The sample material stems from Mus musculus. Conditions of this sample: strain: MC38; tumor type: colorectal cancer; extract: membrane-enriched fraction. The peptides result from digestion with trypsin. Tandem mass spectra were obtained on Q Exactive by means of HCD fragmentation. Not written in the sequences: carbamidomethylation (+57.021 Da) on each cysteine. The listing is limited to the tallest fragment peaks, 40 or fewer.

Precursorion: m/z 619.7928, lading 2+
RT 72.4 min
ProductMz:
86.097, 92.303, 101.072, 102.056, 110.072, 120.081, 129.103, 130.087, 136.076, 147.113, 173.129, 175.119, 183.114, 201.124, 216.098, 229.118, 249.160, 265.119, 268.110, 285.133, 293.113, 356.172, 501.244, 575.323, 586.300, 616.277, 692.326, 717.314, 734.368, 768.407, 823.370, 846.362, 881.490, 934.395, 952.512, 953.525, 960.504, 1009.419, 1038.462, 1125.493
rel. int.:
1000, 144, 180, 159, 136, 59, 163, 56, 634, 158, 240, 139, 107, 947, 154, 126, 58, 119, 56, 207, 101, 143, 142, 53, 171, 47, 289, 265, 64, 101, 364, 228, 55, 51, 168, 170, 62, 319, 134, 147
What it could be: {"LSSQMADDMLK": "confident"}
Chemical formula: C50H87N13O19S2 | Calculated mass: 1237.5683 Da | Error: +2.2 ppm | Cleavages seen: 5 of 10 | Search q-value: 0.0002 | Species: Mus musculus | Precursor neutral mass: 1237.571 Da | Order not shown by the fragments: S3-Q4, A6-L10
Interpreted peaks: 147.113 (y1); 692.326 (y6); 823.370 (y7); 1038.462 (y9); 1125.493 (y10); 201.124 (b2); 129.103 (y1-H2O); 130.087 (y1-NH3); 934.395 (y8-NH3); 183.114 (b2-H2O); 173.129 (a2); 216.098 (int SQ); 86.097 (imm. L/I); 101.072 (imm. Q)